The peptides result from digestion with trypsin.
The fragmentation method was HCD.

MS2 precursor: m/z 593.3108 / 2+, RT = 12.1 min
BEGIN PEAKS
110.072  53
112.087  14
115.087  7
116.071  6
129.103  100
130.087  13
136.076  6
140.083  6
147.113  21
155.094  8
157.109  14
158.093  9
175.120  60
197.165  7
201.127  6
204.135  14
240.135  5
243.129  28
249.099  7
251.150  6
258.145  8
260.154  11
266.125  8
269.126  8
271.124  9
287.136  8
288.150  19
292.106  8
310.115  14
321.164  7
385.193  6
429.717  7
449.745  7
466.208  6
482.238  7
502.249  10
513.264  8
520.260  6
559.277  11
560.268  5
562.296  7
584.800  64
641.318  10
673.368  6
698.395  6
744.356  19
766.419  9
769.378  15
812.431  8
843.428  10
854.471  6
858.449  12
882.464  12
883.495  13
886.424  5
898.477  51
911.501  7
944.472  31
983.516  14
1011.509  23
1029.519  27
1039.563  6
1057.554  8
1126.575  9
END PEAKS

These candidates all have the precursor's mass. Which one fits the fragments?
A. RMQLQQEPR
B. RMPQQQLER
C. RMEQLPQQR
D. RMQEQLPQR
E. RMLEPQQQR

The answer is RMPQQQLER, option B.

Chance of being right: 99%
Peak identities:
* 112.09 = Imm-R-NH3
* 157.11 = y1-H2O
* 158.09 = y1-NH3
* 175.12 = y1
* 260.15 = a2
* 271.12 = b2-NH3
* 287.14 = y2-NH3
* 288.15 = b2
* 321.16 = b5^2+
* 385.19 = b6^2+
* 449.75 = y7^2+
* 482.24 = int PQQQ
* 513.26 = b4
* 584.80 = parent-NH3^2+
* 641.32 = b5
* 673.37 = y5
* 769.38 = b6
* 854.47 = a7
* 882.46 = b7
* 898.48 = y7
* 983.52 = a8
* 1011.51 = b8
* 1029.52 = y8
Probable co-eluting peptide: KITVGQGPEEK/2 at m/z 593.33, with y1 147.11, y4 502.25, y5 559.28, y7 744.36, y8 843.43, y9 944.47, y10 1057.55